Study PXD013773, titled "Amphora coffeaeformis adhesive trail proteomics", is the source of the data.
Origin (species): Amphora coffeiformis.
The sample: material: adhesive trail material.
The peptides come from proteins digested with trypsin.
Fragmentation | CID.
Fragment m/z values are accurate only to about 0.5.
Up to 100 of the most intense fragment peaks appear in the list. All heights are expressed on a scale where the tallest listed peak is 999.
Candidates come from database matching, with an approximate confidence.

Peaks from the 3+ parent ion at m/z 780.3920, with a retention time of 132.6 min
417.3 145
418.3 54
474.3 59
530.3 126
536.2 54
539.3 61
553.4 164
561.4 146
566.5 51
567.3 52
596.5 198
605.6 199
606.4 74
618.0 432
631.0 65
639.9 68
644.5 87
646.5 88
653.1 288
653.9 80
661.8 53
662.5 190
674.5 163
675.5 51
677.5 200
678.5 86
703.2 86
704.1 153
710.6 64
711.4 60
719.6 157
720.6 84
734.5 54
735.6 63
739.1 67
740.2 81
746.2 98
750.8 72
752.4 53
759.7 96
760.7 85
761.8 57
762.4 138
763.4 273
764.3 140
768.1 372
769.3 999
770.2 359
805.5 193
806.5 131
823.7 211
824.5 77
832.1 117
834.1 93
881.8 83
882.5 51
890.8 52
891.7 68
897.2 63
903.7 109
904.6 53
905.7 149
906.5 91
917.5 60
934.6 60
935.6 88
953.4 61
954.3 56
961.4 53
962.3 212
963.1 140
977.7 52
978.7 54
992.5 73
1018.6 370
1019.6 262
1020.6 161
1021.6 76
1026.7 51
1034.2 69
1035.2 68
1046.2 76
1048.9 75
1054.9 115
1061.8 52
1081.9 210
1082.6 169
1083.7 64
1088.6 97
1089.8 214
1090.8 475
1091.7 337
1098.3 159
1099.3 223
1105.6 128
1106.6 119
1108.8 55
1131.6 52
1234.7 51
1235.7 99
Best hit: SQEAIH(+57.02)LRETTDIEVQQER - long shot / (+57.02)-SQEAIHLRETTDIEVQQER - long shot
Measured neutral mass: 2338.154 Da
Peaks accounted for, assuming the first:
b17++: 1018.6
y15++: 962.3
b11++: 662.5
y11++: 674.5
b9++: 561.4
b8: 992.5
y12++: 752.4